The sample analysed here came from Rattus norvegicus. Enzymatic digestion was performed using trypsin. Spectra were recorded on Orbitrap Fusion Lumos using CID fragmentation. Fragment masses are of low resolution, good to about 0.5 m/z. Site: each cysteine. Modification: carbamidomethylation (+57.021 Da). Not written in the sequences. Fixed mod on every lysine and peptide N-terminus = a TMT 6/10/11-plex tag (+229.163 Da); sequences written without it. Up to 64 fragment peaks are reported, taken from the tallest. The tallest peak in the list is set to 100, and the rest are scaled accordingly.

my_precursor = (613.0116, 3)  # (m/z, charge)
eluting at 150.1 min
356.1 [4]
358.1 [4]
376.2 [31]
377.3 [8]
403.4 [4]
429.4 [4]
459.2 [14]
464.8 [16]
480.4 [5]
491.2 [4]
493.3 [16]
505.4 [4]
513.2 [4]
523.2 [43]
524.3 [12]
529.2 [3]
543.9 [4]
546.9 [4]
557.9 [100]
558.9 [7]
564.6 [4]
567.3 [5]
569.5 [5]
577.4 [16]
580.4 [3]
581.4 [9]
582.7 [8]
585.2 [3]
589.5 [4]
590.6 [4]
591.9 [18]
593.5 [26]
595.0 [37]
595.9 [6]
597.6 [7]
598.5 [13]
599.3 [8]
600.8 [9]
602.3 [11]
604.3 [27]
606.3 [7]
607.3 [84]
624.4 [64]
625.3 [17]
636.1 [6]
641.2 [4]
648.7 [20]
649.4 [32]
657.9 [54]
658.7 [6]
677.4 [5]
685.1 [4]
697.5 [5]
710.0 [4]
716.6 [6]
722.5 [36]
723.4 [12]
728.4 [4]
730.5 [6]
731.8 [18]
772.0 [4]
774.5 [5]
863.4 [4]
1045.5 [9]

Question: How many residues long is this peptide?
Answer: Peptide length = 12 residues.

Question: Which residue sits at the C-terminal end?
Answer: That is lysine (K).

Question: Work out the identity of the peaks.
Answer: y1 (376.2); y1 M+1 (377.3); b6^2 (464.8); b2 (480.4); b7^2 (493.3); y2 (523.2); y2 M+1 (524.3); b8^2 (557.9); b9-18^2 (598.5); y3 (624.4); y3 M+1 (625.3); b10-18^2 (648.7); b10^2 (657.9); b11-18^2 (722.5); b4 (728.4); b11^2 (731.8)

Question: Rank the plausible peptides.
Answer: IHFTAEGEVTFK - 0.98

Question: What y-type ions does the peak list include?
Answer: y1, y2 and y3.

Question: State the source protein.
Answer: Endoplasmin (Hsp90b1, Q66HD0), residues 373 to 384.

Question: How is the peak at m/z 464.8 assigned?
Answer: m/z 464.8, ion b6^2, the first 6 residues (IHFTAE), charge 2+.